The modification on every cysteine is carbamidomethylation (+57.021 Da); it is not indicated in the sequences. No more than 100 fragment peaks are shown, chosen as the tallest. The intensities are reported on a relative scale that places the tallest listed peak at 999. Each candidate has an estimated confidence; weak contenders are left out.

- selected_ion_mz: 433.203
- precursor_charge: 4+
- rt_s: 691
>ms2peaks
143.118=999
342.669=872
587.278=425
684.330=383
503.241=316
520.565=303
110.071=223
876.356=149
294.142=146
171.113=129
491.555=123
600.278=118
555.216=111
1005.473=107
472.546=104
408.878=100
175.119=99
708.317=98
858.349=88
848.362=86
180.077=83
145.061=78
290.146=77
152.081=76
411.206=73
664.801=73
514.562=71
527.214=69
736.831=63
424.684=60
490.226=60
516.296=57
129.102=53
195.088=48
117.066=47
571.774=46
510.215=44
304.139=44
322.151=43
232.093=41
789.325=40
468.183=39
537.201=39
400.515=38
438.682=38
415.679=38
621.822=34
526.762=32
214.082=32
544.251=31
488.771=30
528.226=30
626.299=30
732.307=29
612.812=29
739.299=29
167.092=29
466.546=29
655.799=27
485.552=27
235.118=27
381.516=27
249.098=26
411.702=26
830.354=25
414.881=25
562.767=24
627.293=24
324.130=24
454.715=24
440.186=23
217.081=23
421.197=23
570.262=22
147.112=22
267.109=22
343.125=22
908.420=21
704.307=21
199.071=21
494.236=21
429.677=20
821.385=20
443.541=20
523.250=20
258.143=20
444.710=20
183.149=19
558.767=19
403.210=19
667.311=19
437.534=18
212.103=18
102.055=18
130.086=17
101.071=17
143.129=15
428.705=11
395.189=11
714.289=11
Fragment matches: {"y1 +R": 175.119, "y2 +D": 290.146, "y4 +AE": 490.226, "y5 +P": 587.278, "y5^2": 294.142, "y6 +P": 684.330, "y6^2": 342.669, "y7 +H": 821.385, "y8 +S": 908.420, "y8^2": 454.715, "y9 +P": 1005.473, "y9^2": 503.241, "y10^2 +H": 571.774, "y10^3": 381.516, "y11^2 +G": 600.278, "y12^2 +E": 664.801, "y12^3": 443.541, "y13^2 +S": 708.317, "y13^3": 472.546, "y14^2 +G": 736.831, "y14^3": 491.555, "y15^3 +S": 520.565, "b2 +GI": 171.113, "b3 +S": 258.143, "y9-H2O^2": 494.236, "y10-H2O^2": 562.767, "y12-H2O^2": 655.799, "a2": 143.118, "internal SG-CO": 117.066, "internal SG": 145.061, "internal GH-CO": 167.092, "internal GH": 195.088, "internal SE-H2O": 199.071, "internal SGS-H2O": 214.082, "internal SE": 217.081, "internal SGS": 232.093, "internal HP": 235.118, "internal HPS-H2O": 304.139, "internal HPS": 322.151, "internal EGH": 324.130, "internal PPAE": 395.189, "internal HPPA": 403.210, "internal PPAED": 510.215, "imm(E)": 102.055, "imm(H)": 110.071}
Top candidate: GISGSEGHPSHPPAEDR - high, 99%
Modified residues: none | Monoisotopic mass: 1728.7816 Da | Bond coverage: 14 of 16

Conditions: Precursors were fragmented using HCD; instrument: Orbitrap Fusion ETD. Material: synthetic peptides.